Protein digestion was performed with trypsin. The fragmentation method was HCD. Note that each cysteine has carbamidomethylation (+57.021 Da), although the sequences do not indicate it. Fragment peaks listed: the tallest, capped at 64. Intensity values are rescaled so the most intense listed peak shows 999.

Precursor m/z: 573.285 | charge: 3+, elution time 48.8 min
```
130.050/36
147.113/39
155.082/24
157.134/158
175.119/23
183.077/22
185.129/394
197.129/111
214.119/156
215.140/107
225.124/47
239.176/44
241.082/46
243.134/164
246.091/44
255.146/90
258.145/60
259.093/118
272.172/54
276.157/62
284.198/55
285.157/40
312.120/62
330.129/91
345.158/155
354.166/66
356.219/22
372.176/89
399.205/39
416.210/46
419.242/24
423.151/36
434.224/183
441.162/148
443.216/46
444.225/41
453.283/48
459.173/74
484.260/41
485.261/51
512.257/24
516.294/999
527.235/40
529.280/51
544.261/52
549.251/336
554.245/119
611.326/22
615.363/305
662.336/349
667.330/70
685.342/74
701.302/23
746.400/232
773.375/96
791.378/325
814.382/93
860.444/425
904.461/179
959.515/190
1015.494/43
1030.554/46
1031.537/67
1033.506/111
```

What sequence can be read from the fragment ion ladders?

The precursor ion (m/z 573.285, charge 3+) has a neutral mass of 1716.833 Da.

y series, reading in from the C-terminus, initial value water plus a proton (19.018):
y1 147.113: +128.095 = K
y2 276.157: +129.044 = E
y4 434.224: +158.067 = possibly A + S, or G + T
y5 549.251: +115.027 = D
y6 662.336: +113.085 = L/I
y7 791.378: +129.042 = E
y8 904.461: +113.083 = L/I
y9 1033.506: +129.045 = E
Spacing between the final y ion and MH+: 684.33 = a gap of unknown composition

b fragments, read from the N-terminus, starting with one proton (1.007):
b? 330.129: +329.122 = a gap of unknown composition
b? 459.173: +129.044 = E
b? 685.342: +226.169 = maybe L/I + L/I
b? 814.382: +129.040 = E

So far the sequence reads <gap 329.122>E<gap 226.169>ELELD<gap 158.067>EK, with masses in place of the unread parts. Each L may be isoleucine.

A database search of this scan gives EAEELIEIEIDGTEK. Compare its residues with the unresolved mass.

329.122: EAE, 329.122 by calculation
226.169: LI, 226.168 by calculation
158.067: GT, 158.069 by calculation
The peptide's calculated mass is 1716.831 Da.

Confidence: almost certain
Ion assignments:
147.113 y1
183.077 b2-H2O
258.145 y2-H2O
276.157 y2
312.120 b3-H2O
330.129 b3
354.166 internal-EEL-H2O
356.219 internal-ELI
372.176 internal-EEL
416.210 y4-H2O
434.224 y4
441.162 b4-H2O
443.216 internal-AEEL
444.225 y8-NH3++
459.173 b4
485.261 internal-EELI
549.251 y5
554.245 b5-H2O
662.336 y6
667.330 b6-H2O
685.342 b6
773.375 y7-H2O
791.378 y7
814.382 b7
904.461 y8
1015.494 y9-H2O
1033.506 y9